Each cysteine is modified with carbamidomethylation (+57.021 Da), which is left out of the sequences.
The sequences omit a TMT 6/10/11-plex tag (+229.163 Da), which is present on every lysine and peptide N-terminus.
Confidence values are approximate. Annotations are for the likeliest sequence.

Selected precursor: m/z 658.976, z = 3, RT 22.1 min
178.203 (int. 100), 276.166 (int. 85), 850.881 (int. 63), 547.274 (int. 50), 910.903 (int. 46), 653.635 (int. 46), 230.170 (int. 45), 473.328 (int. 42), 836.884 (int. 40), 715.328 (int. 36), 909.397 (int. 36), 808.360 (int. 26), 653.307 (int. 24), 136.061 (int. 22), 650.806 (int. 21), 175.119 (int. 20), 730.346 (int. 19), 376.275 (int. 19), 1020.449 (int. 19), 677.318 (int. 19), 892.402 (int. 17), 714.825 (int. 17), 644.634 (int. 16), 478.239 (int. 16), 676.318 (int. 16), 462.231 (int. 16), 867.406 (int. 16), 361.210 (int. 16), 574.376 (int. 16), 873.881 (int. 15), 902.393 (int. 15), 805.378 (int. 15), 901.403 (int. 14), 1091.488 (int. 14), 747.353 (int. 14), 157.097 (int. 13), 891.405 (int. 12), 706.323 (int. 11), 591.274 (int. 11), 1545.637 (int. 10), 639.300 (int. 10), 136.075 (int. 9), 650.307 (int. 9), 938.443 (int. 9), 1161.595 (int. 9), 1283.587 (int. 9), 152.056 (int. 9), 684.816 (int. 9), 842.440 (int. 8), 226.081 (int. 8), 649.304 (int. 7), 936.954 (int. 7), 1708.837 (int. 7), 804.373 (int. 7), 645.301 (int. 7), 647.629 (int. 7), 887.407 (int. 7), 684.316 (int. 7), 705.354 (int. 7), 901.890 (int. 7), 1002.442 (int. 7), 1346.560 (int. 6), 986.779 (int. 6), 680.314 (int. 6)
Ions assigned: 175.119 is y1 +R, 276.166 is y2 +T, 462.231 is y4 +GE, 591.274 is y5 +E, 478.239 is y8(2+) +AHR, 650.307 is y12(2+), 714.825 is y13(2+) +E, 361.210 is b1 +M, 547.274 is b3 +AD, 676.318 is b4 +E, 747.353 is b5 +A, 804.373 is b6 +G, 891.405 is b7 +S, 1020.449 is b8 +E, 1091.488 is b9 +A, 730.346 is y6-NH3, 867.406 is y7-NH3, 938.443 is y8-NH3, 1002.442 is b8-H2O, 684.316 is b11-NH3(2+), 653.307 is parent-NH3(3+), 230.170 is intact tag, 653.635 is parent-NH3(3+) M+1, 684.816 is b11-NH3(2+) M+1
Plausible peptides:
1. MADEAGSEAHREGETR (99%)
Modifications: only the fixed ones
Molecular formula: C75[13C]4H128N25[15N]O31S
Monoisotopic mass: 1973.9064 Da
Matched intensity: 40%
Residues whose order the peaks leave open: A2-D3, H10-R11, G13-E14

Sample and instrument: This sample is of Mus musculus origin. Conditions of this sample: run type: fraction series; material: liver; genotype: Hlcs floxed; time: 24 h fasted; tmt mix: eGFP-injected control and iCre-injected Hlcs liver knockout; fraction: 18. The digest was prepared with trypsin. MS instrument: Orbitrap Fusion Lumos | fragmentation: HCD.